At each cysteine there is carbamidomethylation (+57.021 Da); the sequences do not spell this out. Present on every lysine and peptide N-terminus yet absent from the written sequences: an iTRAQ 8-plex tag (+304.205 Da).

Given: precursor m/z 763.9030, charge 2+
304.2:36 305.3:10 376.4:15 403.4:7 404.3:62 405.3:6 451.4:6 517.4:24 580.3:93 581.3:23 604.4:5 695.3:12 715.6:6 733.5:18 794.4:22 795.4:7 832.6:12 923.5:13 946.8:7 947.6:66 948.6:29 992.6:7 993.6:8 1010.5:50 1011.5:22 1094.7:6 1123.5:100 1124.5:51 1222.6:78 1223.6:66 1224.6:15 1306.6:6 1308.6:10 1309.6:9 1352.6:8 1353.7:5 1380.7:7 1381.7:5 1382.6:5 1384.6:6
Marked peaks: 304.2 [y2 +ER], 580.3 [y4 +FE], 695.3 [y5 +D], 794.4 [y6 +V], 923.5 [y7 +E], 1010.5 [y8 +S], 1123.5 [y9 +L], 404.3 [b1 +V], 517.4 [b2 +L], 604.4 [b3 +S], 733.5 [b4 +E], 832.6 [b5 +V], 947.6 [b6 +D], 1094.7 [b7 +F], 1352.6 [b9 +EE], 715.6 [b4-H2O], 376.4 [a1], 405.3 [b1 iso1], 581.3 [y4 iso1], 795.4 [y6 iso1], 948.6 [b6 iso1], 1011.5 [y8 iso1], 1124.5 [y9 iso1], 1353.7 [b9 iso1]
Shortlist:
#1 VLSEVDFEER	near certain, 99%
Elemental formula: C60[13C]7H107N16[15N]O23 | Monoisotopic mass: 1525.7931 Da | Explained intensity: 73% | Protein match: Protein capicua homolog (Cic, A0A8I6APH0) | Position in protein: 2254-2263 | Measured neutral mass: 1525.791 Da | Order not fixed by the main ion series: none

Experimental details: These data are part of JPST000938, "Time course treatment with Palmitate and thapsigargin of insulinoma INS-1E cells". Organism(s): Rattus rattus. Digestion of the proteins employed trypsin. Acquired on LTQ Orbitrap Velos with CID. Fragment tolerance: 0.5 m/z.